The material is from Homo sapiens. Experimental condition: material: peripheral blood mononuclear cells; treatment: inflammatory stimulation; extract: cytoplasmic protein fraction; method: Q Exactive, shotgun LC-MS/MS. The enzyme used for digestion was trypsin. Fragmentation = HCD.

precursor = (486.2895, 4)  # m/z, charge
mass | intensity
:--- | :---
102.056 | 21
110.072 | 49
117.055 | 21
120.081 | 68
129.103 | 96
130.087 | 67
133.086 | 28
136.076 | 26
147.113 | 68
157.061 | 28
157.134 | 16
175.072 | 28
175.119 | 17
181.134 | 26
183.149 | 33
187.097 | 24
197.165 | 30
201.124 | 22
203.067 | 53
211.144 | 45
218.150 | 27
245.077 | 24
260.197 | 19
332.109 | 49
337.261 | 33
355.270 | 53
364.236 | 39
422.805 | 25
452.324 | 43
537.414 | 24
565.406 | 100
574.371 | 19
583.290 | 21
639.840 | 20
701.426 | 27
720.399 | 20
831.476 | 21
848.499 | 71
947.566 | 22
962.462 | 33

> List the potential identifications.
{"KLLPLVSDEVFIRDVAK": 0.99}

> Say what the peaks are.
147.113 y1, 218.150 y2, 701.426 y6, 848.499 y7, 947.566 y8, 639.840 y11^2, 355.270 b3, 452.324 b4, 565.406 b5, 129.103 y1-18, 130.087 y1-17, 201.124 y2-17, 831.476 y7-17, 337.261 b3-18, 537.414 a5, 175.072 SD-28 internal, 183.149 LP-28 internal, 203.067 SD internal, 211.144 LP internal, 245.077 DE internal, 332.109 SDE internal, 102.056 immonium E, 120.081 immonium F

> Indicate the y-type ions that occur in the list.
y1, y2, y6, y7, y8 and y11.

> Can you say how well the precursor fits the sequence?
The theoretical m/z is 486.2898, which gives an error of -0.5 ppm.